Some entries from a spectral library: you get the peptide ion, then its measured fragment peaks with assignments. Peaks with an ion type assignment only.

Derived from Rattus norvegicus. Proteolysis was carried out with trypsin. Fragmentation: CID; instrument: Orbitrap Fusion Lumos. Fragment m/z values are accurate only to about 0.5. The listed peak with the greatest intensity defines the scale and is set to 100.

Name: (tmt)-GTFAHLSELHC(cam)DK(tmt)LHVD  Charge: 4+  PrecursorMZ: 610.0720
{"mz": 372.28, "i": 59} b5 2+
{"mz": 428.77, "i": 26} b6 2+
{"mz": 472.23, "i": 7} b7 2+
{"mz": 535.35, "i": 28} b3
{"mz": 578.40, "i": 43} a4
{"mz": 593.61, "i": 18} b9 2+
{"mz": 626.83, "i": 14} y8 2+
{"mz": 652.48, "i": 20} b13 3+
{"mz": 661.96, "i": 9} b10 2+
{"mz": 683.33, "i": 14} y9 2+
{"mz": 690.11, "i": 44} b14 3+
{"mz": 735.80, "i": 15} b15 3+
{"mz": 743.34, "i": 9} b5
{"mz": 748.01, "i": 13} y10 2+
{"mz": 791.58, "i": 100} y11 2+
{"mz": 799.51, "i": 8} b12 2+
{"mz": 840.51, "i": 7} y5
{"mz": 848.14, "i": 64} y12 2+
Conf.: near certain, 99%

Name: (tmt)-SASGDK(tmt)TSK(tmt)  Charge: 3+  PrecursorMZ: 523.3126
{"mz": 317.24, "i": 3} b1
{"mz": 376.13, "i": 4} y1
{"mz": 388.23, "i": 3} b2
{"mz": 461.40, "i": 100} y4 2+
{"mz": 463.33, "i": 6} y2
{"mz": 475.35, "i": 3} b3
{"mz": 502.54, "i": 27} b6 2+
{"mz": 517.35, "i": 48} p-H2O 3+
{"mz": 564.35, "i": 3} y3
{"mz": 590.95, "i": 5} y7 2+
{"mz": 626.31, "i": 10} y8 2+
{"mz": 647.30, "i": 38} b5
{"mz": 648.32, "i": 8} b5 13C
Conf.: near certain, 99%

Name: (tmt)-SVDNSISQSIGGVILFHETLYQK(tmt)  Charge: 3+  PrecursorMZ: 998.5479
{"mz": 376.29, "i": 18} y1
{"mz": 504.38, "i": 26} y2
{"mz": 531.35, "i": 36} b3
{"mz": 574.49, "i": 28} y7 2+ or b9 2+
{"mz": 667.43, "i": 59} y3
{"mz": 687.98, "i": 20} b12 2+
{"mz": 732.41, "i": 14} b5
{"mz": 737.44, "i": 17} b13 2+
{"mz": 780.46, "i": 29} y4
{"mz": 827.46, "i": 15} b6-H2O
{"mz": 845.49, "i": 61} b6
{"mz": 846.52, "i": 18} b6 13C
{"mz": 867.60, "i": 15} y13 2+
{"mz": 881.55, "i": 63} y5
{"mz": 882.55, "i": 23} y5 13C
{"mz": 932.56, "i": 19} b7
{"mz": 1010.66, "i": 46} y6
{"mz": 1011.69, "i": 21} y6 13C
{"mz": 1057.37, "i": 85} b18 2+
{"mz": 1060.59, "i": 25} b8
{"mz": 1075.42, "i": 15} y17 2+
{"mz": 1107.90, "i": 50} b19 2+
{"mz": 1129.63, "i": 31} b9-H2O or y7-H2O
{"mz": 1147.74, "i": 100} y7
{"mz": 1148.70, "i": 38} y7 13C
{"mz": 1155.34, "i": 41} b20-H2O 2+
{"mz": 1164.06, "i": 15} b20 2+
{"mz": 1232.17, "i": 34} y20 2+
{"mz": 1242.78, "i": 16} b10-H2O
{"mz": 1246.04, "i": 40} b21 2+
{"mz": 1260.73, "i": 20} b10
{"mz": 1294.80, "i": 62} y8
{"mz": 1295.83, "i": 32} y8 13C
{"mz": 1309.62, "i": 20} b22 2+
{"mz": 1407.85, "i": 35} y9
{"mz": 1408.83, "i": 16} y9 13C
{"mz": 1473.83, "i": 19} b13
{"mz": 1474.80, "i": 18} b13 13C
{"mz": 1520.92, "i": 18} y10
{"mz": 1521.95, "i": 15} y10 13C
{"mz": 1586.90, "i": 18} b14
{"mz": 1700.09, "i": 16} b15
{"mz": 1847.18, "i": 16} y14 or b16
Conf.: near certain, 99%